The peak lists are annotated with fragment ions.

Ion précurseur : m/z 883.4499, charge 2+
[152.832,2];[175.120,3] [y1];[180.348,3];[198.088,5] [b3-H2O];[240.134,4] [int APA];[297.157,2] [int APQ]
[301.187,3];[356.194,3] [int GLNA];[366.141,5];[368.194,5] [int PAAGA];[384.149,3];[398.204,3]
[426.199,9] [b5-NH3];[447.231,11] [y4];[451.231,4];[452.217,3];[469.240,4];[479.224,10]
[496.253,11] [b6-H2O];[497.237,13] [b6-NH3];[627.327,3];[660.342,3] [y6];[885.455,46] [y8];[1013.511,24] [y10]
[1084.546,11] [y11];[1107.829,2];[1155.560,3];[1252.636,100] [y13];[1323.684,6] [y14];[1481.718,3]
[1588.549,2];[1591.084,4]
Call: GTGLNAPAAGAPQNVGSQR
Est. probability: 90%
PTMs: none; Formula: C72H120N26O26; Calculated mass: 1764.8867 Da; Precursor mass error: -0.8 ppm; Explained intensity: 82%; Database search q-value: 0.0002; Neutral mass: 1764.885 Da; Residues whose order the peaks leave open: G1-N5, P7-A8, G10-A11, P12-Q13, N14-V15, G16-Q18

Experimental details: In terms of species, the sample is from Verticillium dahliae JR2. The digestion used trypsin. Instrument: Q Exactive HF. Fragment peaks have been charge-reduced to 1+ wherever their charge could be determined.